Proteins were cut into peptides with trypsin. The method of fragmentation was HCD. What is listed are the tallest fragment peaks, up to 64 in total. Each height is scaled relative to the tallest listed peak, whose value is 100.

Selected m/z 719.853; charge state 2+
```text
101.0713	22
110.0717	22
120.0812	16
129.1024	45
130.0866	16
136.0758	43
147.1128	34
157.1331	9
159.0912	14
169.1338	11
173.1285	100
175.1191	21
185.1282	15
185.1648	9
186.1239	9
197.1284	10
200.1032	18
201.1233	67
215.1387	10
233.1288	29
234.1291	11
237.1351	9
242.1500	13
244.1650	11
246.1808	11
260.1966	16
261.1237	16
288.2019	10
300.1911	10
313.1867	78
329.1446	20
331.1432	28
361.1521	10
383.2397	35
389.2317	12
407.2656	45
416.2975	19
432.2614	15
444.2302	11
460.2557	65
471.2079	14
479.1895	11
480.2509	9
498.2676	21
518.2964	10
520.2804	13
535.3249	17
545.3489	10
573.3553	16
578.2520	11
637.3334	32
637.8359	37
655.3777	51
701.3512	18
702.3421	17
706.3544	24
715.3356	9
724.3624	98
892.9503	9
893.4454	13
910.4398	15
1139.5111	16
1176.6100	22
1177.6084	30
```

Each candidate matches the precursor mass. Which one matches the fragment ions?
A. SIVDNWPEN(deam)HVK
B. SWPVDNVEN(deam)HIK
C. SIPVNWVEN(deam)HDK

A, that is, SIVDNWPEN(deam)HVK. Matched b and y ion counts: 10 for A, 2 for B and 2 for C.

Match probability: 0.99
What each peak is: 173.1285 [a2] | 724.3624 [y6] | 201.1233 [b2] | 129.1024 [y1-H2O] | 383.2397 [y3] | 147.1128 [y1] | 706.3544 [y6-H2O] | 110.0717 [imm(H)] | 498.2676 [y4] | 329.1446 [int. VDN] | 130.0866 [y1-NH3] | 1139.5111 [y9] | 910.4398 [y7] | 159.0912 [imm(W)] | 479.1895 [int. PEN(deam)H] | 246.1808 [y2] | 300.1911 [b3] | 715.3356 [b6]